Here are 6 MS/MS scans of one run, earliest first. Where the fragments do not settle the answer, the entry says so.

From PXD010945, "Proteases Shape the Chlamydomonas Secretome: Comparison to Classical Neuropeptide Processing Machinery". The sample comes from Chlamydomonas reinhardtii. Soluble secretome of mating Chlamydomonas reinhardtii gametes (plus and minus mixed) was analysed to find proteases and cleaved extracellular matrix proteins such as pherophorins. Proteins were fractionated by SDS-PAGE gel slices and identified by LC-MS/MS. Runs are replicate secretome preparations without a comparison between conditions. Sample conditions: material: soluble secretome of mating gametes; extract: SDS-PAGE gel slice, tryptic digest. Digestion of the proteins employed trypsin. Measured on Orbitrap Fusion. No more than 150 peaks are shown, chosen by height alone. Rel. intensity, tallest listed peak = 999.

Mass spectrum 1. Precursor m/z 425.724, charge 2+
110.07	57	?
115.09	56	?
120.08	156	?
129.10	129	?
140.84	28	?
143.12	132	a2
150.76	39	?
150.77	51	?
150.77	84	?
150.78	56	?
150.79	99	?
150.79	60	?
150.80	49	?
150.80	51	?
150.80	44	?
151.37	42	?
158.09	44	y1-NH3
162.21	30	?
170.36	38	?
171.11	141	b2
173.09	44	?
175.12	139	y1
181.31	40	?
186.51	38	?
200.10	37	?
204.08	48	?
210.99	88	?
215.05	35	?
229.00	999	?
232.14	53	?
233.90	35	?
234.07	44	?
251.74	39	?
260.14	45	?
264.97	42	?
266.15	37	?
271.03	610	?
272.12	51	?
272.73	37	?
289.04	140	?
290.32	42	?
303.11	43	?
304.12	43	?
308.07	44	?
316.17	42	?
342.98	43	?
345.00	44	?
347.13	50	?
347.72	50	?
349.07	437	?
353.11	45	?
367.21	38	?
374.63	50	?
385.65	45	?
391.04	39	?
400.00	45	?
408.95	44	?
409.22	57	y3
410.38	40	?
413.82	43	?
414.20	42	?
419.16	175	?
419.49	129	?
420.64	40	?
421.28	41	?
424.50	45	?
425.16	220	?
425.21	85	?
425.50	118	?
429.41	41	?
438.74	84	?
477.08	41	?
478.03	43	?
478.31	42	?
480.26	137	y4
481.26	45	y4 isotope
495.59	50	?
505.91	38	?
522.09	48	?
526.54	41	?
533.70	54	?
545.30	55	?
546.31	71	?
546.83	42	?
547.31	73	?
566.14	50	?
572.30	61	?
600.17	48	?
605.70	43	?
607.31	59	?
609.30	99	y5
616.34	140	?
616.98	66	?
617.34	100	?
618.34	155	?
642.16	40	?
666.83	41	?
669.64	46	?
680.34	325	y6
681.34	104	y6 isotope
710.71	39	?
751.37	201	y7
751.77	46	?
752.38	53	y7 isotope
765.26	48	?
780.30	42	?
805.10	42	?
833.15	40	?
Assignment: VAAEAAYR
Probability: 99%
Modified residues: none | Formula: C37H59N11O12 | Bond coverage: 6 of 7 | Order not fixed by the main ion series: A6-Y7

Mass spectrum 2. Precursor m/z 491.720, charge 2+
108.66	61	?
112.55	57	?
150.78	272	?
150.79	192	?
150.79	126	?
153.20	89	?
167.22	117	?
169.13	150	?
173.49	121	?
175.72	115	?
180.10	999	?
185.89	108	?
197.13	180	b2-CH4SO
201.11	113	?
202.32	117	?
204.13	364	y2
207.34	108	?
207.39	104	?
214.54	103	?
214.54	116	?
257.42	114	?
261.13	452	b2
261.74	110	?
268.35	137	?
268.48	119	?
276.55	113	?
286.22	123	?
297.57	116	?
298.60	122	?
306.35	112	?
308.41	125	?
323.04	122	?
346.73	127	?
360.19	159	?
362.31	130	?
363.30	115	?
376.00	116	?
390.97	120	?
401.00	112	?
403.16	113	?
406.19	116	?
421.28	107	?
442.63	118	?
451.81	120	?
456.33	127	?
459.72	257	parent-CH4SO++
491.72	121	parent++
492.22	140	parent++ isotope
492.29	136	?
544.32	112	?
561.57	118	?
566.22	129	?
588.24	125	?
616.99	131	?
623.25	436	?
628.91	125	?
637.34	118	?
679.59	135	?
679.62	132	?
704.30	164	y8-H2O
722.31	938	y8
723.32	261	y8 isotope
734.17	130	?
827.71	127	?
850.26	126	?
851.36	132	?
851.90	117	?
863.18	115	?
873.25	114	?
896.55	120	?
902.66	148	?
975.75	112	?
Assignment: M[Oxidation]LMDASGGGK
Probability: 60%

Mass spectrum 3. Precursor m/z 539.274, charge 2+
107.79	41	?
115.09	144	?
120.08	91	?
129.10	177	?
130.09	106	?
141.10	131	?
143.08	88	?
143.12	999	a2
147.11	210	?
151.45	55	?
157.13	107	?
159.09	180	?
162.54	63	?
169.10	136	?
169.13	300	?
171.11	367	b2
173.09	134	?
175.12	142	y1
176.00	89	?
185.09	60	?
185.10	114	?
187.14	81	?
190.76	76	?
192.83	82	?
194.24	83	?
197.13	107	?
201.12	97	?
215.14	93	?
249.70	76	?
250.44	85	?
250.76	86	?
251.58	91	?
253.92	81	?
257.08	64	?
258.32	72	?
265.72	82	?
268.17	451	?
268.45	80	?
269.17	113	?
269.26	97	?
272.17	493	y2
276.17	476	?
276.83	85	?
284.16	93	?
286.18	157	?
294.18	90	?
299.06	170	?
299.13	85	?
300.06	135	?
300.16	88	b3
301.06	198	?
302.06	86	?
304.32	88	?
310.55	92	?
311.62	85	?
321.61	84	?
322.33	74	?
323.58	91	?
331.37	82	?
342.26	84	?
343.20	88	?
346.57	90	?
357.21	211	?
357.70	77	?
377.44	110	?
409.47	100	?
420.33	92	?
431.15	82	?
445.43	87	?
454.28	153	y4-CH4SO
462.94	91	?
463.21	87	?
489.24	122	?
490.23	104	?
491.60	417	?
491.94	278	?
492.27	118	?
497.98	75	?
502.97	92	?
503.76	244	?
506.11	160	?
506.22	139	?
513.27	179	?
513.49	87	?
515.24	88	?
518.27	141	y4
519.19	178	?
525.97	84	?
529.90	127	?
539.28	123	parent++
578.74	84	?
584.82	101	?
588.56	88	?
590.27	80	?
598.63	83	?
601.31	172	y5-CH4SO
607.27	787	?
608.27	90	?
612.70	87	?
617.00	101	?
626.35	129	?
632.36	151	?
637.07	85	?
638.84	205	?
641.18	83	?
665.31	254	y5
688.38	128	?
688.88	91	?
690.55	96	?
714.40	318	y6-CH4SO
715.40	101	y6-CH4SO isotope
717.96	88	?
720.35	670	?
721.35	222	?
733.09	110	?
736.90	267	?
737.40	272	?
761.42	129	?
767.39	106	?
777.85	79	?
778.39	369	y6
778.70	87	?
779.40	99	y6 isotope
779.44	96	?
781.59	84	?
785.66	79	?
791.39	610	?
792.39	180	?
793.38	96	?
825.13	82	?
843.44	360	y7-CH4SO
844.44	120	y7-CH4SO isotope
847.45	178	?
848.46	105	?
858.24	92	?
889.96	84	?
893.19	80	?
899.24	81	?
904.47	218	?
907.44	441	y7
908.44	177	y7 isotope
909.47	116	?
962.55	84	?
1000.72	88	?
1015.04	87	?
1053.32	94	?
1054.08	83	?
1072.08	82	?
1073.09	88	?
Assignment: AVELM[Oxidation]M[Oxidation]VPR
Probability: 99%
Modified residues: oxidation on M5 and oxidation on M6 | Formula: C45H80N12O14S2 | Bond coverage: 6 of 8 | Taxon: Chlamydomonas reinhardtii | Order not fixed by the main ion series: A1-V2, M6-V7

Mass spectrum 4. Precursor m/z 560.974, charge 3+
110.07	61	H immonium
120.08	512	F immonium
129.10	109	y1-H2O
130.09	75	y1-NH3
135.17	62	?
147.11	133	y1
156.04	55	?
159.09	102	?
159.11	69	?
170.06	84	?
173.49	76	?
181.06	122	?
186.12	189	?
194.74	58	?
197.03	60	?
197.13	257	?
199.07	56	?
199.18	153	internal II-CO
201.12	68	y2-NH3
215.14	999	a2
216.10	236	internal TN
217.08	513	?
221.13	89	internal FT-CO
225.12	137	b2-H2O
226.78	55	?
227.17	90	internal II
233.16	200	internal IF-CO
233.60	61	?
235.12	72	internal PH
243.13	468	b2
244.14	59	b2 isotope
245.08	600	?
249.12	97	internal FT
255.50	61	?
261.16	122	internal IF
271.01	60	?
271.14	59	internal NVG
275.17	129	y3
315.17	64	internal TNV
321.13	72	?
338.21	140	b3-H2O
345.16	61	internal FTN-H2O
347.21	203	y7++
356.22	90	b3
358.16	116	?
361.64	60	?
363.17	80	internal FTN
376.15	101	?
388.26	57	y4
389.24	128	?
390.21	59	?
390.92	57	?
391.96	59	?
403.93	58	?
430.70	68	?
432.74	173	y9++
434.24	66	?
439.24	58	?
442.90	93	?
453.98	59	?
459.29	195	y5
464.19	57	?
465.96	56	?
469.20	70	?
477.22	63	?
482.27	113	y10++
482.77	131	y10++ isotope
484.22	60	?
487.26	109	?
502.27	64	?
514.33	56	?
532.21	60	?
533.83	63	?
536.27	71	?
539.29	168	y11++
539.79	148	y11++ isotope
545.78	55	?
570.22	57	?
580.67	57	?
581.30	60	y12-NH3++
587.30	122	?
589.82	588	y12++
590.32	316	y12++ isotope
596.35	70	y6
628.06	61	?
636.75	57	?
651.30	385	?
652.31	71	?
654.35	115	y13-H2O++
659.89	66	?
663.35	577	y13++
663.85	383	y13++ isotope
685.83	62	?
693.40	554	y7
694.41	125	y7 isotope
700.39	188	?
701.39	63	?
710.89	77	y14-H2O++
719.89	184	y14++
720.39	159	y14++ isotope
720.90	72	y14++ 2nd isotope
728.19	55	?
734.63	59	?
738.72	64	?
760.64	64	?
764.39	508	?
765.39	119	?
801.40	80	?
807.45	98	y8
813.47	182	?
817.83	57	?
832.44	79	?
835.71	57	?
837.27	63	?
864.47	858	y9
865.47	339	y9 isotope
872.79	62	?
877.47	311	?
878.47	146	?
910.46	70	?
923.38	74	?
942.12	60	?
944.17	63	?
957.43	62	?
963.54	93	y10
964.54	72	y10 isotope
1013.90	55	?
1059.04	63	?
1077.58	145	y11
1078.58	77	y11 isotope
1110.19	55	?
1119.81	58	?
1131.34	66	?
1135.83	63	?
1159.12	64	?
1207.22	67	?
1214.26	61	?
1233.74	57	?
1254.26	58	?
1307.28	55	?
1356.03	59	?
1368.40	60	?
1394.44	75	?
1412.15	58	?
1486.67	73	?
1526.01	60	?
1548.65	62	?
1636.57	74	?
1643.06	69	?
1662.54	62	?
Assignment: EIIFTNVGNPHALGAK
Probability: 90%
Modified residues: none | Formula: C76H121N21O22 | Bond coverage: 13 of 15 | Order not fixed by the main ion series: E1-I2, G14-A15

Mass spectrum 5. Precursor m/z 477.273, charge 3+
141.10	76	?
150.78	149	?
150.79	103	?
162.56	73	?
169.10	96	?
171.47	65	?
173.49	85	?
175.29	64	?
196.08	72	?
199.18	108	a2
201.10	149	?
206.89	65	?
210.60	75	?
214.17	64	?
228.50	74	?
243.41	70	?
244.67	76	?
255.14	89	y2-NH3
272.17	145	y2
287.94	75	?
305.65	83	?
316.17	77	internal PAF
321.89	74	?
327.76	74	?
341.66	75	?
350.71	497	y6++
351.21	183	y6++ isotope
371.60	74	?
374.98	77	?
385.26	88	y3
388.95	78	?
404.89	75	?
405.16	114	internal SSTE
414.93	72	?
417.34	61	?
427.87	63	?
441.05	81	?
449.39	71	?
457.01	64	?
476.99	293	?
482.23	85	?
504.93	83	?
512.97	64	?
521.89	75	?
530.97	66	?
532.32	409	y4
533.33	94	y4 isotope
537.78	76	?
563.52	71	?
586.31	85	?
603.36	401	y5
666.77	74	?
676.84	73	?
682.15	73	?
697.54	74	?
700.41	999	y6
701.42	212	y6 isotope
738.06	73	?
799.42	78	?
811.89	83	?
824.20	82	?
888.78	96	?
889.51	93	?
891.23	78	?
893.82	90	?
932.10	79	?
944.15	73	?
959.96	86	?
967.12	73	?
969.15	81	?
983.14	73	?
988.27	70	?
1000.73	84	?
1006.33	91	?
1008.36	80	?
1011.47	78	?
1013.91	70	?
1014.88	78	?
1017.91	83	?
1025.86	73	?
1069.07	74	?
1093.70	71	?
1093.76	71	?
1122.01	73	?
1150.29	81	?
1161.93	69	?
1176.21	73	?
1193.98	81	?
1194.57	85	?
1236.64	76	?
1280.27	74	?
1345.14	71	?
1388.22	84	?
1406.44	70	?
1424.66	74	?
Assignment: LISSTEVPAFIPR
Probability: 90%
Modified residues: none | Formula: C66H108N16O19 | Bond coverage: 5 of 12 | Taxon: Chlamydomonas reinhardtii | Order not fixed by the main ion series: L1-V7, P12-R13

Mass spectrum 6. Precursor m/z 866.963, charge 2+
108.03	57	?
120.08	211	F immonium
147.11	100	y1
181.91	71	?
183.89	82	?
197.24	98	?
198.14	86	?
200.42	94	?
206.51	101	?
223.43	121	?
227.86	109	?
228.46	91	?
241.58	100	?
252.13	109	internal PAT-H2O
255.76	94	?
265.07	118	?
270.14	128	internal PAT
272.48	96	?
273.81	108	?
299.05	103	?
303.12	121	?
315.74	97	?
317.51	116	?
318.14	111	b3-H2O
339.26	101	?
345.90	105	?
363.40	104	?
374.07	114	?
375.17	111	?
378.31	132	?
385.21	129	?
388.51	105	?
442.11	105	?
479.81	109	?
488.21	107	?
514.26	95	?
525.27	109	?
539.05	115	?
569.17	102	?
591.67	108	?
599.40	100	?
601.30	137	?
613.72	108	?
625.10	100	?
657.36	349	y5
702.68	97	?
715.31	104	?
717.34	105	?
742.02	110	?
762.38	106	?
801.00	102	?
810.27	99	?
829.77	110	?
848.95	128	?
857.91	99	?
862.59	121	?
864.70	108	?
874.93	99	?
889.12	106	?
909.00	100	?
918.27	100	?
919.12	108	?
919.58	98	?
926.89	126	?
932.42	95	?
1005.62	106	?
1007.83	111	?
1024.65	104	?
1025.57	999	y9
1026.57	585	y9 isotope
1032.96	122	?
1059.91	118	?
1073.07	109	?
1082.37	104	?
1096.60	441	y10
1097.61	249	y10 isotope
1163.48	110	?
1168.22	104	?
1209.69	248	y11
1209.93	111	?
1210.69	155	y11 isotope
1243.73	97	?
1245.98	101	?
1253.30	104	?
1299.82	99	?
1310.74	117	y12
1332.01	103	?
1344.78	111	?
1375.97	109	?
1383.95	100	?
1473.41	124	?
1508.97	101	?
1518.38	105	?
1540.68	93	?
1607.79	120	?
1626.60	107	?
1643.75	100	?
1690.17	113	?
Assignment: FSTSTLAPATVYFTVK
Probability: 90%
Modified residues: none | Formula: C82H125N17O24 | Bond coverage: 6 of 15 | Taxon: Chlamydomonas reinhardtii | Order not fixed by the main ion series: F1-S4, P8-V11, Y12-V15